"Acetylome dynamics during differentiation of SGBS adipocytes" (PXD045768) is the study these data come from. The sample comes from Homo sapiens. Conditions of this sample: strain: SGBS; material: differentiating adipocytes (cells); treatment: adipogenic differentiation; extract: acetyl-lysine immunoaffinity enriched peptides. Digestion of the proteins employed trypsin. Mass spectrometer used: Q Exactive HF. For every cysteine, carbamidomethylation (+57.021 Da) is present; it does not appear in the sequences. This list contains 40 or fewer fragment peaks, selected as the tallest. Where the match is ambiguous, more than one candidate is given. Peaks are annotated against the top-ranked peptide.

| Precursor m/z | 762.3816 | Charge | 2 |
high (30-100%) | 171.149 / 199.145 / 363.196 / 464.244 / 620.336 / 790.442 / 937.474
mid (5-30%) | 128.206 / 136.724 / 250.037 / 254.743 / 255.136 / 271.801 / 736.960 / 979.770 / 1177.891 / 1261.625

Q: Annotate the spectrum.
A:
171.149,a2
199.145,b2
363.196,y3
464.244,y4
620.336,y6
790.442,y7
937.474,y8
1261.625,y11-CH4SO

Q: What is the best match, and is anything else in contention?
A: VVECVM[+15.9949]K[+42.0106]GVTSTR
Certainty: 0.99

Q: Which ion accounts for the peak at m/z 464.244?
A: m/z 464.244, ion y4, the last 4 residues (TSTR), charge 1+.

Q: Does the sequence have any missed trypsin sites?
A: No, none.

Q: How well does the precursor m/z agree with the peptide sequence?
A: The computed m/z is 762.3815; the error is therefore +0.2 ppm.

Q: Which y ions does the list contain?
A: y3, y4, y6, y7 and y8.